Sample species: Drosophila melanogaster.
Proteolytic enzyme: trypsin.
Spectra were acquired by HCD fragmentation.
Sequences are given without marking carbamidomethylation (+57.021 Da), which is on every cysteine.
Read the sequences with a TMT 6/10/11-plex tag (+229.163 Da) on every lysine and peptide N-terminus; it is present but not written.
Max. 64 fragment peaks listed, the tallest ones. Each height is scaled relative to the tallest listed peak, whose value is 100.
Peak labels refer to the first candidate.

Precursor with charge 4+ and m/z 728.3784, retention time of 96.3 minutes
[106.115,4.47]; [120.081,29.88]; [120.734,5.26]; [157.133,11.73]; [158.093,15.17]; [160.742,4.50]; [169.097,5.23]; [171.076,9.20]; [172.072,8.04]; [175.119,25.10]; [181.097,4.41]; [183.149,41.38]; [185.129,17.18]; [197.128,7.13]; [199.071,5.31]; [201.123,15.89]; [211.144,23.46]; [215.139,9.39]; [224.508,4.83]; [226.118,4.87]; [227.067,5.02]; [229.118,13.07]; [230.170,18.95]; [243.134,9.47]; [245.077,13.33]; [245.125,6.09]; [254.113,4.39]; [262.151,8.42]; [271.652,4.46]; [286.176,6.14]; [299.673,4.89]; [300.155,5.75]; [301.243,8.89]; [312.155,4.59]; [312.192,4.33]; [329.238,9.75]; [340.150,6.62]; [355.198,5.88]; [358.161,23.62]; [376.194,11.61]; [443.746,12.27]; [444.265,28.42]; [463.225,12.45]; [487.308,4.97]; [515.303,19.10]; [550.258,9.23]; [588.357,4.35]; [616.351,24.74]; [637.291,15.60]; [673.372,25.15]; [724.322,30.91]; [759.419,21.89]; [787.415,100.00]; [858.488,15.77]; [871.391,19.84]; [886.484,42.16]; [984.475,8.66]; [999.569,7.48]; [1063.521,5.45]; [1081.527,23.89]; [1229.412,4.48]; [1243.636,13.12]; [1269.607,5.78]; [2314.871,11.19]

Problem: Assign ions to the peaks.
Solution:
ion	m/z
imm. F	120.081
internal IA-CO	157.133
y1-NH3	158.093
internal GN	172.072
y1	175.119
internal PL-CO	183.149
internal IA	185.129
internal LT-H2O	197.128
internal DI-CO	201.123
internal PL	211.144
internal LT	215.139
internal ED-H2O	227.067
internal DI	229.118
tag ion	230.170
internal LE	243.134
internal ED	245.077
y2-NH3	245.125
y2	262.151
internal ALT	286.176
internal DIA	300.155
a1	301.243
internal TPL	312.192
b1	329.238
internal LED-H2O	340.150
internal LED	358.161
y4	376.194
b2	444.265
y5	463.225
a3	487.308
b3	515.303
y6	550.258
a4	588.357
b4	616.351
y7	637.291
b5	673.372
y8	724.322
a6	759.419
b6	787.415
a7	858.488
y9	871.391
b7	886.484
y10	984.475
b8	999.569
y11-H2O	1063.521
y11	1081.527
b10	1243.636
y13	1269.607

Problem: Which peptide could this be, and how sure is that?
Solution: VDATGNVLEDIALTSTPLFSSSSGGSR
How sure: very strong, 99%

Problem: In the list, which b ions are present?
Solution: b1, b2, b3, b4, b5, b6, b7, b8 and b10.

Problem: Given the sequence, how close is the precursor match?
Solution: Error in ppm: +0.8 (calculated m/z 728.3778).